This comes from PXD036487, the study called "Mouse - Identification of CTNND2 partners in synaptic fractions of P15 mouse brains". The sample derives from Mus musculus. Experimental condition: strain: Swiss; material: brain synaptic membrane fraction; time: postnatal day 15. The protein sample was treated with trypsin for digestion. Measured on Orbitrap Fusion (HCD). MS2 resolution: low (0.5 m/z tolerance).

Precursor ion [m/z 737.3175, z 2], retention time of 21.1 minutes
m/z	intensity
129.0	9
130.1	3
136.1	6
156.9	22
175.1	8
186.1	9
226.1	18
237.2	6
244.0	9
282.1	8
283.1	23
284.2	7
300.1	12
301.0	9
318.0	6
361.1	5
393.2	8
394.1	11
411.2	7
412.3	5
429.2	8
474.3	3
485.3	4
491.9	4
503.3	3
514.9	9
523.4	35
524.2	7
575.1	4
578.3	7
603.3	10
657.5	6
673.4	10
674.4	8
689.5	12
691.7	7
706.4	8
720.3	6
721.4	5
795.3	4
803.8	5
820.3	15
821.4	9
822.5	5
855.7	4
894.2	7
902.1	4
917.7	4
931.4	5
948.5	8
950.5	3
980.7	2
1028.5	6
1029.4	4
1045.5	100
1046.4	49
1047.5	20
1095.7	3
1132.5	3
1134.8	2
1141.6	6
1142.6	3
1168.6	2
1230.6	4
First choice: ENGQPQNCGGQWR
Match confidence: 0.99
Mods: none
Molecular formula: C59H88N22O21S
Theoretical neutral mass: 1472.6215 Da
From protein: Filaggrin-2 (FLG2, Q5D862)
Residues: 359-371
Taxon: Homo sapiens
Residues whose order the peaks leave open: E1-N2, G3-Q4, G9-Q11
Explained peaks: 1045.5 is y(9) | 1046.4 is y(9) 13C | 523.4 is y(9)^2 | 283.1 is b(3)-H2O | 226.1 is b(2)-H2O | 820.3 is y(7) | 603.3 is y(5) | 821.4 is y(7) 13C | 244.0 is b(2) | 706.4 is y(6) | 948.5 is y(8) | 429.2 is b(4) | 175.1 is y(1) | 411.2 is b(4)-H2O | 1028.5 is y(9)-NH3 | 361.1 is y(2) | 931.4 is y(8)-NH3 | 1230.6 is y(11) | 1029.4 is y(9)-NH3 13C